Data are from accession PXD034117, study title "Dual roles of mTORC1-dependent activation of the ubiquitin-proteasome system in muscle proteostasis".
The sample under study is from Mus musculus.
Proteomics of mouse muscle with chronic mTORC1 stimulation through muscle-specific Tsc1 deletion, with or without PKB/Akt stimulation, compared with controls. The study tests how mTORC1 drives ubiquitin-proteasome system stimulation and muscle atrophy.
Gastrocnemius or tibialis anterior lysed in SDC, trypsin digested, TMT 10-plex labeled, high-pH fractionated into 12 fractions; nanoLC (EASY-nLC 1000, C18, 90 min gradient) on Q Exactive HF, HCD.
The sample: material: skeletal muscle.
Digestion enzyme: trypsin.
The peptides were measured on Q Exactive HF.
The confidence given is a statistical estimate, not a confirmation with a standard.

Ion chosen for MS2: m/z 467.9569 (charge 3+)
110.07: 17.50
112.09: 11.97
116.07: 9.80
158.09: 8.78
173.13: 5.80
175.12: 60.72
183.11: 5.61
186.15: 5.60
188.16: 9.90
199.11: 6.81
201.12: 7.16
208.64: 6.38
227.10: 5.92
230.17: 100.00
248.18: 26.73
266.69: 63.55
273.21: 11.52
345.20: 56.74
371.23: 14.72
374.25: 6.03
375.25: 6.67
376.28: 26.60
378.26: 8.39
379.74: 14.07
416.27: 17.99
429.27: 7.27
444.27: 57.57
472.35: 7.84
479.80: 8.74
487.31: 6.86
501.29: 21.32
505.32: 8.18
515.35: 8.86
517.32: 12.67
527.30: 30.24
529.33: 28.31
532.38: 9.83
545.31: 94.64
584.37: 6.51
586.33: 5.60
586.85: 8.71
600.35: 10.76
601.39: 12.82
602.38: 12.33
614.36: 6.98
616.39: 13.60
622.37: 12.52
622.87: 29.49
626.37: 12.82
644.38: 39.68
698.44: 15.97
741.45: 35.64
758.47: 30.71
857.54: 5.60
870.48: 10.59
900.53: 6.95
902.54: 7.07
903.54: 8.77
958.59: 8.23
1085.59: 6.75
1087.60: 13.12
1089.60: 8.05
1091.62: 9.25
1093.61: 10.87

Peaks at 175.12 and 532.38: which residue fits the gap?
The observed gap, 357.26, agrees with the residue mass of lysine (K) with a TMT 6/10/11-plex tag, 357.26.

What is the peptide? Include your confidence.
(tmt)-DVTVPEK(tmt)R - confident, 99%

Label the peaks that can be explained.
* 112.09 = imm R-17
* 158.09 = y1-17
* 173.13 = int(VT-28)
* 175.12 = y1
* 183.11 = int(VT-18)
* 199.11 = int(PE-28)
* 201.12 = int(VT)
* 227.10 = int(PE)
* 230.17 = whole tag
* 266.69 = y2^2
* 345.20 = b1
* 371.23 = y4-17^2
* 379.74 = y4^2
* 416.27 = a2
* 429.27 = y5^2
* 444.27 = b2
* 479.80 = y6^2
* 487.31 = int(EK(tmt))
* 515.35 = y2-17
* 517.32 = a3
* 527.30 = b3-18
* 529.33 = y7^2
* 532.38 = y2
* 545.31 = b3
* 616.39 = a4
* 626.37 = b4-18
* 644.38 = b4
* 758.47 = y4
* 857.54 = y5
* 870.48 = b6
* 958.59 = y6